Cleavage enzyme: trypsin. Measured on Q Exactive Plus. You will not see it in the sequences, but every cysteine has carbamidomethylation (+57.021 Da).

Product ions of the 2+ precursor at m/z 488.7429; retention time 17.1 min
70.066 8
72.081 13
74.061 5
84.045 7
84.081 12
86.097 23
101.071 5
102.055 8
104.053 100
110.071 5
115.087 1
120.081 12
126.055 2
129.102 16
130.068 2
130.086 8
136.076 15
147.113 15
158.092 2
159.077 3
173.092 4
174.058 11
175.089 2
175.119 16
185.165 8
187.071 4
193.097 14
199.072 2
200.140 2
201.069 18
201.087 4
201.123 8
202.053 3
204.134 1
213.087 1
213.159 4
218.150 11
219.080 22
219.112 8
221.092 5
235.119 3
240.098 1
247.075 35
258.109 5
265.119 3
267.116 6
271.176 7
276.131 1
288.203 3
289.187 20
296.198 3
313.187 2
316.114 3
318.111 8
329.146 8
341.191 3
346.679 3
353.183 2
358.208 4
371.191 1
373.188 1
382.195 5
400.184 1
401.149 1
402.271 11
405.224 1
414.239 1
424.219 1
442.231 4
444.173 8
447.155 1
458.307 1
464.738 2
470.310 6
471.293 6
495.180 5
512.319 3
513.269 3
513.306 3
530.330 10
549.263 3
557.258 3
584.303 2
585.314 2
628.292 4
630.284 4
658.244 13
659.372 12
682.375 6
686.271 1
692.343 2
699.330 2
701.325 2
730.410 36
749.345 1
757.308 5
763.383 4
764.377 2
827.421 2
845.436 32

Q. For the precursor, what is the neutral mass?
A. It is 975.471 Da, since (m/z − 1.00728) × 2 gives that value.

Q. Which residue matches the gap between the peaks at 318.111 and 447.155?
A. The spacing comes out at 129.044. That corresponds to glutamate (E), residue mass 129.043.

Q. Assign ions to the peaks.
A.
ion	m/z
y1 +K	147.11
y2 +A	218.15
y3 +A	289.19
y4 +I	402.27
y5 +Q	530.33
y6 +E	659.37
y7 +A	730.41
y8 +D	845.44
b2 +MD	247.08
b3 +A	318.11
b4 +E	447.16
y1-H2O	129.10
y1-NH3	130.09
y2-H2O	200.14
y2-NH3	201.12
y3-H2O	271.18
y5-NH3	513.31
y8-H2O	827.42
a2	219.08
DA-CO internal	159.08
AE-CO internal	173.09
DA internal	187.07
AE internal	201.09
EQ-H2O internal	240.10
EQ internal	258.11
QIA internal	313.19
DAE internal	316.11
AEQ internal	329.15
EQI-H2O internal	353.18
EQI internal	371.19
AEQI internal	442.23
DAEQ internal	444.17
immonium E-H2O	84.05
immonium K-NH3	84.08
immonium L/I	86.10
immonium Q	101.07
immonium E	102.06
immonium M	104.05

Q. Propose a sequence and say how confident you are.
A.
- MDAEQIAAK, probability 0.99